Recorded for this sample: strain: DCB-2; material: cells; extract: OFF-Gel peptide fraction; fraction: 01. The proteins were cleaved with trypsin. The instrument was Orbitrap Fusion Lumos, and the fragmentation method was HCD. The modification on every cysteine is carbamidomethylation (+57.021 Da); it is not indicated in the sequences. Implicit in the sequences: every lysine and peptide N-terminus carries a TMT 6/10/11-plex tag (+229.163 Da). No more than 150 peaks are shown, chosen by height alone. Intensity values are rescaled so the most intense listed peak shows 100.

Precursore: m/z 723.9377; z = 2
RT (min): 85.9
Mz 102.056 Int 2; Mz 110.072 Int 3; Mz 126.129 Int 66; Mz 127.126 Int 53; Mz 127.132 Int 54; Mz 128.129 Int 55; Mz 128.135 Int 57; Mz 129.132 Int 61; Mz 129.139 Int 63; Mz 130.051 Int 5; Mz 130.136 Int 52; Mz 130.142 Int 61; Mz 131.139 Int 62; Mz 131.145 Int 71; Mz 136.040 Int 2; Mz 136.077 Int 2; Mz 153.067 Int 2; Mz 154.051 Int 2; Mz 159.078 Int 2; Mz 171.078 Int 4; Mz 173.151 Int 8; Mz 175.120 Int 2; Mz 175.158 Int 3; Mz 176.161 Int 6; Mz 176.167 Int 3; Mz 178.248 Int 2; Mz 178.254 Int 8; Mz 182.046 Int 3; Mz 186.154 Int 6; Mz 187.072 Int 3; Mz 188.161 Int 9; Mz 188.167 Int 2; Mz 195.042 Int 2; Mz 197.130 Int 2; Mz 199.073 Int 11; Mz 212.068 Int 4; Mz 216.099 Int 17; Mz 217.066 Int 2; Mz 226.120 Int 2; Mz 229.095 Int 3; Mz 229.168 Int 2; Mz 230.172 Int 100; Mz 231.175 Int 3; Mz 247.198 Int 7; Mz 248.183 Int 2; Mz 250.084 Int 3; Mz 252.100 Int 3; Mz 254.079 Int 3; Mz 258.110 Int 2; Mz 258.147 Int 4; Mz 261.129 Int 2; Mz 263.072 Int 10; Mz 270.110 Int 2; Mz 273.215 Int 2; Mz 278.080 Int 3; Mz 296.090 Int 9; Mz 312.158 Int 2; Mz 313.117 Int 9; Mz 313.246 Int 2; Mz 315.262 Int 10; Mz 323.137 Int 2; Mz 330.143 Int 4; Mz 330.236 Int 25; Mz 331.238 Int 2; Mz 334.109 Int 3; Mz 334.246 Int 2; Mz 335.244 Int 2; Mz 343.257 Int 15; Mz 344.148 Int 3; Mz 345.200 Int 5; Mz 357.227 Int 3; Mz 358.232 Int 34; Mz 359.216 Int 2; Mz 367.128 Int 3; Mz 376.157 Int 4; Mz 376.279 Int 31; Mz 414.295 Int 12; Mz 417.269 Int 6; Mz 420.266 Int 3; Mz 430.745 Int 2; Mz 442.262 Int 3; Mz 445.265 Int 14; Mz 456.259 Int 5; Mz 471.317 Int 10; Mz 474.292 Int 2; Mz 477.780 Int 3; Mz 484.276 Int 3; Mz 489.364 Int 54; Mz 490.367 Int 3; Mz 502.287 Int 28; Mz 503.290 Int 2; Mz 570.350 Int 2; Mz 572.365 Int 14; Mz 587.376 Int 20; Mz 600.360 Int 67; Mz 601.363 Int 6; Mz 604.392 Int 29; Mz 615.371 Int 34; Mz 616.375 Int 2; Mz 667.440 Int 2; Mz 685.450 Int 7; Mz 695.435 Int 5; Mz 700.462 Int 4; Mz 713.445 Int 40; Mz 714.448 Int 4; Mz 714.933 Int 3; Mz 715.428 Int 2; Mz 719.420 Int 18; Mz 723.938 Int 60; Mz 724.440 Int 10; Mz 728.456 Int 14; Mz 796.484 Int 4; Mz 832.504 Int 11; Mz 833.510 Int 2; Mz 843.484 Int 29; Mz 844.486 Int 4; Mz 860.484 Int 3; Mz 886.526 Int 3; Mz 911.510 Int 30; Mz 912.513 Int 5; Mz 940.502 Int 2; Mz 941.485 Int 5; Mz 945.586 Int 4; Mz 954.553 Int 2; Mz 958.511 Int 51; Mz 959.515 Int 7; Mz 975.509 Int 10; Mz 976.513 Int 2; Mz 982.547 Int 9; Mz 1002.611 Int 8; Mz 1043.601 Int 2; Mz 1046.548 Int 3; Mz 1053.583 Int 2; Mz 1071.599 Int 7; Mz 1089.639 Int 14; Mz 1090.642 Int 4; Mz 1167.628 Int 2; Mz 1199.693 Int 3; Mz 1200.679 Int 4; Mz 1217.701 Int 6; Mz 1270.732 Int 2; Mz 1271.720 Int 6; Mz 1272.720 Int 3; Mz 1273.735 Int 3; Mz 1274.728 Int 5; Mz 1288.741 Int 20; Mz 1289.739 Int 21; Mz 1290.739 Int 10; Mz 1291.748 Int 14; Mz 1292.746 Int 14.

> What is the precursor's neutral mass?
1445.861 Da; that is (m/z − 1.00728) times 2.

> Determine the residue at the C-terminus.
K (lysine).

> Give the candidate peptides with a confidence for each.
#1 QSGLIDDLK (prob. 99%)

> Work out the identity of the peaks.
126.129 [tag reporter] | 127.126 [tag reporter] | 127.132 [tag reporter] | 128.129 [tag reporter] | 128.135 [tag reporter] | 129.132 [tag reporter] | 129.139 [tag reporter] | 130.136 [tag reporter] | 130.142 [tag reporter] | 131.139 [tag reporter] | 131.145 [tag reporter] | 230.172 [intact tag] | 231.175 [intact tag M+1] | 258.147 [internal SGL] | 330.236 [a1] | 331.238 [a1 M+1] | 344.148 [internal IDD] | 358.232 [b1] | 376.279 [y1] | 417.269 [a2] | 445.265 [b2] | 474.292 [a3] | 484.276 [b3-H2O] | 489.364 [y2] | 490.367 [y2 M+1] | 502.287 [b3] | 503.290 [b3 M+1] | 587.376 [a4] | 604.392 [y3] | 615.371 [b4] | 616.375 [b4 M+1] | 700.462 [a5] | 714.933 [p-H2O²⁺] | 719.420 [y4] | 723.938 [p²⁺] | 724.440 [p²⁺ M+1] | 728.456 [b5] | 832.504 [y5] | 833.510 [y5 M+1] | 843.484 [b6] | 844.486 [b6 M+1] | 940.502 [b7-H2O] | 941.485 [b7-NH3] | 945.586 [y6] | 958.511 [b7] | 959.515 [b7 M+1] | 1002.611 [y7] | 1043.601 [a8] | 1053.583 [b8-H2O] | 1071.599 [b8] | 1089.639 [y8] | 1090.642 [y8 M+1]

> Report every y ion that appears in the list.
y1, y2, y3, y4, y5, y6, y7 and y8.

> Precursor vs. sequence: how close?
theoretical_mz=723.9320; error=+7.8 ppm.

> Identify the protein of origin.
TsaA-like domain-containing protein (Dhaf_2238, B8FSQ9), residues 24 to 32.

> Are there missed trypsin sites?
The peptide contains none.